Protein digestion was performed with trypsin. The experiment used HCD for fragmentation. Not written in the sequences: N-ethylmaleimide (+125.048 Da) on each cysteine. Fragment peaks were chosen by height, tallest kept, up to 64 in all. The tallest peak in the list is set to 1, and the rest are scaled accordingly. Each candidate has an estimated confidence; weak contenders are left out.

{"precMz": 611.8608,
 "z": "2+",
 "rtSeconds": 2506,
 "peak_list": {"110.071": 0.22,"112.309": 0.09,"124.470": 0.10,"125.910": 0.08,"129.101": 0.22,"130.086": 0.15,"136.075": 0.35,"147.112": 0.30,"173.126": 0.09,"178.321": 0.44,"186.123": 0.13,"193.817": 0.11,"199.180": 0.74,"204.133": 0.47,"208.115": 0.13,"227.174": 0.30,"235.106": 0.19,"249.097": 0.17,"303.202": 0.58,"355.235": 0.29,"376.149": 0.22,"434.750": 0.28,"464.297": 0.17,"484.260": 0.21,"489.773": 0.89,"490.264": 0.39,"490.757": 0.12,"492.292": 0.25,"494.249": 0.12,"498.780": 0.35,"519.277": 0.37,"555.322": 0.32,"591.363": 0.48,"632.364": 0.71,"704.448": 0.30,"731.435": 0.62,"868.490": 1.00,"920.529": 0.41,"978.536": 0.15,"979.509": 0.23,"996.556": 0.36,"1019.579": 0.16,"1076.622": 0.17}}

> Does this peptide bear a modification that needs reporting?
No, none to report.

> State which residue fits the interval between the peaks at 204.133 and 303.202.
A residue mass of 99.068, that of valine (V), matches the observed gap of 99.069.

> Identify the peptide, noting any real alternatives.
- LIQHVLTDVGK, 0.99

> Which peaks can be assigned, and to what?
imm H 110.071, y1-H2O 129.101, y1-NH3 130.086, y1 147.112, y2-H2O 186.123, a2 199.180, y2 204.133, b2 227.174, y3 303.202, b3 355.235, y8++ 434.750, a4 464.297, y9-H2O++ 489.773, y9-NH3++ 490.264, b4 492.292, y9++ 498.780, y5 519.277, y10++ 555.322, b5 591.363, y6 632.364, b6 704.448, y7 731.435, y8 868.490, b8 920.529, y9-H2O 978.536, y9-NH3 979.509, y9 996.556, b9 1019.579, b10 1076.622

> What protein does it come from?
Serine/threonine-protein kinase TOR (Rt10032_c03g1473, A0A511KBZ6, Rhodotorula toruloides), residues 1783 to 1793; it is shared, with other genes numbering 3.

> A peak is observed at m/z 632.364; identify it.
m/z 632.364: y6, the last 6 residues (LTDVGK), charge 1+.

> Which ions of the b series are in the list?
b2, b3, b4, b5, b6, b8, b9 and b10.